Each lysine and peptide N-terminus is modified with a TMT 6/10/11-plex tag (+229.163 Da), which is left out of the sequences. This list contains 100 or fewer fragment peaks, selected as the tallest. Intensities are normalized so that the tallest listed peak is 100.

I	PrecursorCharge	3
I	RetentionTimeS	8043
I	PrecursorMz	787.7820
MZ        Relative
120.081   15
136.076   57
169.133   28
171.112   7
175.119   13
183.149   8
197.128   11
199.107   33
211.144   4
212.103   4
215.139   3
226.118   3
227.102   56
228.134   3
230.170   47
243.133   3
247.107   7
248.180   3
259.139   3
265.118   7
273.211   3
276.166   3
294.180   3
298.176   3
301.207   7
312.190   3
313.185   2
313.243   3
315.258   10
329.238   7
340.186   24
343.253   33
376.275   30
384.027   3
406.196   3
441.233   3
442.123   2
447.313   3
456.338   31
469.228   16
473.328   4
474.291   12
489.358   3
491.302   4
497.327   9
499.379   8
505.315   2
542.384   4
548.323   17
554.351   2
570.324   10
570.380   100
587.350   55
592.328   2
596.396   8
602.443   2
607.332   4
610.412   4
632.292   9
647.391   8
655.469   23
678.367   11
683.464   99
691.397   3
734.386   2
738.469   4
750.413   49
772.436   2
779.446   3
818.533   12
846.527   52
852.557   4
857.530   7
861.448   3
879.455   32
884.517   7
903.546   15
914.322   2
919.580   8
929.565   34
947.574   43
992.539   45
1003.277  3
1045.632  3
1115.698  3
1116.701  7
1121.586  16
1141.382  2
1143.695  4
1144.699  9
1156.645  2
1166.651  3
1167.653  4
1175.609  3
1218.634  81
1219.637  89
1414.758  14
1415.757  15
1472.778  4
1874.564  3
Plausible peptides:
  LINLYTPVPELEYPTITR, 99%
Formula: C108[13C]4H178N23[15N]O31; Calculated mass: 2360.3194 Da; Explained intensity: 80%; Bonds covered: 14 of 17; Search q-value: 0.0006; Protein match: Adenosine deaminase (Adgf-C, Q9VFS0); Position in protein: 180-197; Organism: Drosophila melanogaster; Order taken from the database: P7-V8, P14-I16
Fragment ions: 136.076: Y immonium, 169.133: internal PV-CO, 171.112: internal TP-CO, 175.119: y1, 197.128: internal PV, 199.107: internal TP, 215.139: internal TI, 227.102: internal PE, 228.134: internal IN, 230.170: cleaved tag, 243.133: internal EL, 247.107: internal YT-H2O, 259.139: y2-NH3, 265.118: internal YT, 276.166: y2, 294.180: y5(2+), 298.176: internal TPV, 312.190: internal PTI, 315.258: a1, 340.186: internal PEL, 343.253: b1, 406.196: internal LEY, 456.338: b2, 469.228: internal PELE, 542.384: a3, 570.324: y5-NH3, 570.380: b3, 587.350: y5, 632.292: internal PELEY, 655.469: a4, 683.464: b4, 750.413: y6, 818.533: a5, 846.527: b5, 861.448: y7-H2O, 879.455: y7, 919.580: a6, 929.565: b6-H2O, 947.574: b6, 992.539: y8, 1115.698: a8, 1121.586: y9, 1143.695: b8, 1218.634: y10, 1219.637: y10 isotope, 1414.758: y12, 1415.757: y12 isotope

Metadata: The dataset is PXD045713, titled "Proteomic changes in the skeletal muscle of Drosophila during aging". The sample material stems from Drosophila melanogaster. Sample conditions: run type: fraction series; strain: w1118; material: thorax (skeletal muscle), male; mixed conditions: age 1 week and 8 weeks; fraction: 9. Peptides were produced with trypsin as the protease. Spectra were recorded on Orbitrap Fusion using HCD fragmentation.